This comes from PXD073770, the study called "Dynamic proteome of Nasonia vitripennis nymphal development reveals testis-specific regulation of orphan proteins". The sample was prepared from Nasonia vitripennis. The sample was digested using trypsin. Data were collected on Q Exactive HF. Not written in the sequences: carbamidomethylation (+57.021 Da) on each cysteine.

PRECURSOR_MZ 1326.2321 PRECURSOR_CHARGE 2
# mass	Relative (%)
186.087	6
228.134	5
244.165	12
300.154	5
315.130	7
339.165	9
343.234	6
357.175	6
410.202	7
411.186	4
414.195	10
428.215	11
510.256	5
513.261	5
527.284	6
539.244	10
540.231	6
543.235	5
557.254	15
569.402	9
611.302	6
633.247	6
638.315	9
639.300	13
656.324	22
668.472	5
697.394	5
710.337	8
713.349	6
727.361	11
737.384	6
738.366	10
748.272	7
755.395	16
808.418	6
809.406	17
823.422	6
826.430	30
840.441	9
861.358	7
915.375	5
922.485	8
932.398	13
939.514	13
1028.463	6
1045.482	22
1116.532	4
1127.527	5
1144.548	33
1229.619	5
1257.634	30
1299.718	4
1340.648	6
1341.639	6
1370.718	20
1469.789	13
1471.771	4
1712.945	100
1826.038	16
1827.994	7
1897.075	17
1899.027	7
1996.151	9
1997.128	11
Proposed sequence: ELNAEVVALPYENEDLALVIIVPK [fairly confident]
Chemical formula: C122H199N27O38
Precursor mass error: +1.0 ppm
Bond coverage: 11 of 23
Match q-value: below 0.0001
Observed mass: 2650.450 Da
Assigned peaks: 1712.945 y15+, 826.430 b8+, 656.324 b6+, 809.406 b8-NH3+, 1897.075 y17+, 755.395 b7+, 1826.038 y16+, 557.254 b5+, 639.300 b6-NH3+, 939.514 b9+, 244.165 y2+, 428.215 b4+, 539.244 b5-H2O+, 738.366 b7-NH3+, 569.402 y5+, 339.165 b3-H2O+, 1996.151 y18+, 638.315 b6-H2O+, 922.485 b9-NH3+, 315.130 internal NAE, 410.202 b4-H2O+, 357.175 b3+, 737.384 b7-H2O+, 343.234 y3+, 633.247 internal PYENE, 540.231 b5-NH3+, 808.418 b8-H2O+, 186.087 internal NA, 228.134 internal LN, 668.472 y6+, 300.154 internal AEV, 411.186 b4-NH3+